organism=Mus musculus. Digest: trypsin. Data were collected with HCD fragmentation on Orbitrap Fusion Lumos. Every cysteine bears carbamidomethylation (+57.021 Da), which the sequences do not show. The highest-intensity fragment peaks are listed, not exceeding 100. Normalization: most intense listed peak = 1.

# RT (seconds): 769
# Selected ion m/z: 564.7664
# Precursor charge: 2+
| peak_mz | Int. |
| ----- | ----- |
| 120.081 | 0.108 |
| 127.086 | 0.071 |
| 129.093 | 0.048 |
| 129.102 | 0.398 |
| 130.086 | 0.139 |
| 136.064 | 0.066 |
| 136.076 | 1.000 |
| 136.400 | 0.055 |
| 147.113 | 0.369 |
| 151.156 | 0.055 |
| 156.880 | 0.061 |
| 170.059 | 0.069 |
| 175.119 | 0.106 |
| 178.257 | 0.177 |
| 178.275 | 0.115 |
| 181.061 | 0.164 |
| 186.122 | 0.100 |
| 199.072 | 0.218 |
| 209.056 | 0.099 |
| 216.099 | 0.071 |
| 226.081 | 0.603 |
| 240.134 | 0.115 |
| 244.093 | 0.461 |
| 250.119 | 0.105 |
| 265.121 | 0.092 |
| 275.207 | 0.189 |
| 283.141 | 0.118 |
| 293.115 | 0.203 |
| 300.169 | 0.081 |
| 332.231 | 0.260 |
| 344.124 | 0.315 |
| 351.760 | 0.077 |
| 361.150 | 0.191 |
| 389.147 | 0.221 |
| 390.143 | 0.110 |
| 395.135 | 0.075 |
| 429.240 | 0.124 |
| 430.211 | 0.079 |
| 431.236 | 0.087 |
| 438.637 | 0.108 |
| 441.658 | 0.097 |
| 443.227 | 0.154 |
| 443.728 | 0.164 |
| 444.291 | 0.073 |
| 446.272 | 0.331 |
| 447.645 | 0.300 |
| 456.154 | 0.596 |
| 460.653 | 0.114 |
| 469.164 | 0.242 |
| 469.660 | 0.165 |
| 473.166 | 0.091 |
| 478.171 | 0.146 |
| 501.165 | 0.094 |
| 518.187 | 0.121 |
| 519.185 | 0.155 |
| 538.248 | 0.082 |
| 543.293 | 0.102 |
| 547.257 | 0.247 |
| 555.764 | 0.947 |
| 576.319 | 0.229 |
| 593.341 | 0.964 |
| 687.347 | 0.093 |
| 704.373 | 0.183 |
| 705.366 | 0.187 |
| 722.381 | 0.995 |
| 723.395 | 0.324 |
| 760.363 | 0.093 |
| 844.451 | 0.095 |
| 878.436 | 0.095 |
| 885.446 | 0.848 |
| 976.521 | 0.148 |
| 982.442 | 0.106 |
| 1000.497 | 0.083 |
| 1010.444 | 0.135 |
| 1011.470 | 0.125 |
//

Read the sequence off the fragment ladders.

With a charge of 2+, the precursor at m/z 564.7664 amounts to 1127.518 Da as a neutral molecule.

In the y series, reading runs from the C-terminus and begins at water plus a proton (19.018):
y1 147.113: +128.095 = K
y2 275.207: +128.094 = K
y3 332.231: +57.024 = G
y4 446.272: +114.041 = N
y5 593.341: +147.069 = F
y6 722.381: +129.040 = E
y7 885.446: +163.065 = Y
How far from the last y ion to MH+? 243.08 = possibly D + Q, or E + N (order not shown)

Putting the steps together: {243.08}YEFNGKK. This is not a full sequence.

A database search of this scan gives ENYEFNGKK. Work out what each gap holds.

EN accounts for the 243.08 gap (calc. 243.086).
Total: 1127.525 Da calculated, 1127.518 Da from the precursor.

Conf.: high
Peak annotations: 147.113 y1, 275.207 y2, 332.231 y3, 446.272 y4, 593.341 y5, 722.381 y6, 885.446 y7, 443.227 y7++, 244.093 b2, 129.102 y1-H2O, 130.086 y1-NH3, 576.319 y5-NH3, 704.373 y6-H2O, 226.081 b2-H2O, 389.147 b3-H2O, 518.187 b4-H2O, 216.099 a2, 555.764 precursor-H2O++, 186.122 int(GK), 265.121 int(YE-CO), 293.115 int(YE), 300.169 int(NGK), 120.081 imm. F, 136.076 imm. Y, 443.728 y7++ isotope